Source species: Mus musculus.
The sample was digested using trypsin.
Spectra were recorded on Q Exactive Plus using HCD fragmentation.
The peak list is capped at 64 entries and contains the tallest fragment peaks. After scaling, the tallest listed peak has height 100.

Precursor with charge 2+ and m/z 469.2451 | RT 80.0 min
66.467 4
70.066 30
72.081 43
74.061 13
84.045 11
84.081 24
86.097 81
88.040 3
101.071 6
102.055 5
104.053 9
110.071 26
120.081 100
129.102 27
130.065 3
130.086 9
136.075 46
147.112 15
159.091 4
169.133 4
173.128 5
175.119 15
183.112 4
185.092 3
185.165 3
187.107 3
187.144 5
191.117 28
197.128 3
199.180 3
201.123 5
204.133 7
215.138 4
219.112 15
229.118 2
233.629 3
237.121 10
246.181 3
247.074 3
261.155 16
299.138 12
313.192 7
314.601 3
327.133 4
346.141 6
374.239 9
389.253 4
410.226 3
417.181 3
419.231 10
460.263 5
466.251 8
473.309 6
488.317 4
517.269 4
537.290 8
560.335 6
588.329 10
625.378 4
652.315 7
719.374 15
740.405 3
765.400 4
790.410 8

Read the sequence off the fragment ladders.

The precursor has m/z 469.2451 and charge 2+, which gives a neutral mass of 936.476 Da.

y ladder (C-terminus first), start = water + proton (19.018):
y1 147.112: +128.094 = K
y2 204.133: +57.021 = G
y3 261.155: +57.022 = G
y4 374.239: +113.084 = L/I
y5 473.309: +99.070 = V
y6 588.329: +115.020 = D
y7 719.374: +131.045 = M
y8 790.410: +71.036 = A
Taking the last y ion from MH+ leaves 147.07 = F

Match = FAMDVIGGK, mass (calc.) = 936.474 Da. The ladders do not distinguish L from I.

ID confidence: 99%
Annotated peaks:
m/z 72.08: imm. V
m/z 84.08: imm. K-NH3
m/z 86.10: imm. L/I
m/z 88.04: imm. D
m/z 104.05: imm. M
m/z 120.08: imm. F
m/z 129.10: y1-H2O+
m/z 130.09: y1-NH3+
m/z 147.11: y1+
m/z 187.11: y2-NH3+
m/z 191.12: a2+
m/z 204.13: y2+
m/z 219.11: b2+
m/z 247.07: int MD
m/z 261.16: y3+
m/z 346.14: int MDV
m/z 374.24: y4+
m/z 417.18: int AMDV
m/z 473.31: y5+
m/z 588.33: y6+
m/z 719.37: y7+
m/z 790.41: y8+